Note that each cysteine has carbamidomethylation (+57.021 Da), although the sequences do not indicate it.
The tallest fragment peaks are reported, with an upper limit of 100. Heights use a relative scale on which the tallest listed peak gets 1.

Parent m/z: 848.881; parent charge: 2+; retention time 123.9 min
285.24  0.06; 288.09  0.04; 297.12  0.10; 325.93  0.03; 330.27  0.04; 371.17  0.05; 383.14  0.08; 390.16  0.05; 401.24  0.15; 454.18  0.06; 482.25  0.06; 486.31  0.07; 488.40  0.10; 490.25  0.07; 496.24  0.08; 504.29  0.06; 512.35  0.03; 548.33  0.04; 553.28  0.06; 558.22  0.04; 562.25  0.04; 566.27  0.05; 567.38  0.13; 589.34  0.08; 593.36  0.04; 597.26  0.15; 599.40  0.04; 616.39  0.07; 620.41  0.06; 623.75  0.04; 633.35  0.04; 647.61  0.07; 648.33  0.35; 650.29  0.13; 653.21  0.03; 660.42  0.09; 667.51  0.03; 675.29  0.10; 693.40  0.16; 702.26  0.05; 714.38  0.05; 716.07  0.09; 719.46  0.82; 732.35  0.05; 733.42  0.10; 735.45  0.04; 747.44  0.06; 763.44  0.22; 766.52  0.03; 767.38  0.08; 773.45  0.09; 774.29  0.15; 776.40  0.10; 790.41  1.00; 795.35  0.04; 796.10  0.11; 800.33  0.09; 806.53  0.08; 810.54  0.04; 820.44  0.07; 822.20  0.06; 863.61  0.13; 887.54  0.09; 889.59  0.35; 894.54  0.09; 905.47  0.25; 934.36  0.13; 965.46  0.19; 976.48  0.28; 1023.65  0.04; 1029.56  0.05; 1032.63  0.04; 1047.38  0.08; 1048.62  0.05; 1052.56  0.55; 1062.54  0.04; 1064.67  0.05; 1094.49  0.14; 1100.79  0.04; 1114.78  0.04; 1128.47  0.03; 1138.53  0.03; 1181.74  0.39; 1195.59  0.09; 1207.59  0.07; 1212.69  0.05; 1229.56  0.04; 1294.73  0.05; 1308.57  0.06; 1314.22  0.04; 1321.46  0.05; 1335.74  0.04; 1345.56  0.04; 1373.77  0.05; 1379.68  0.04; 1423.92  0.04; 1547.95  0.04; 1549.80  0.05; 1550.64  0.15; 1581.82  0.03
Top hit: LDDASTEAMICDEVK
Certainty: 90%
PTMs: only the fixed ones
Molecular formula: C68H113N17O29S2
Monoisotopic mass: 1695.7332 Da
Explained intensity: 15%
Cleavages seen: 8 of 14
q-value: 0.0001
Protein's organism: Leishmania donovani
Observed mass: 1695.747 Da
Residues whose order the peaks leave open: L1-S5, D12-V14
What each peak is:
  490.25 y4
  650.29 y5
  714.38 b7-H2O
  732.35 b7
  763.44 y6
  894.54 y7
  934.36 b9
  965.46 y8
  1029.56 b10-H2O
  1047.38 b10
  1094.49 y9
  1195.59 y10
  1207.59 b11
  1550.64 b14

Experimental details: The biological source of the sample is Leishmania donovani. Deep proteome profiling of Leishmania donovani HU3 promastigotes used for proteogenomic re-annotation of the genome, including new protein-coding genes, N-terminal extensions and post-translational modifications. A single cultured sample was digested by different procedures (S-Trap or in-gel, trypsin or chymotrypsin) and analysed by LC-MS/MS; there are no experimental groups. Experimental condition: strain: HU3; material: promastigote cells; time: mid-logarithmic growth phase; medium: RPMI with 10% fetal bovine serum and hemin. The protein sample was treated with trypsin for digestion. The instrument was LTQ Orbitrap Velos. The fragment scans are low resolution (about ±0.5 m/z).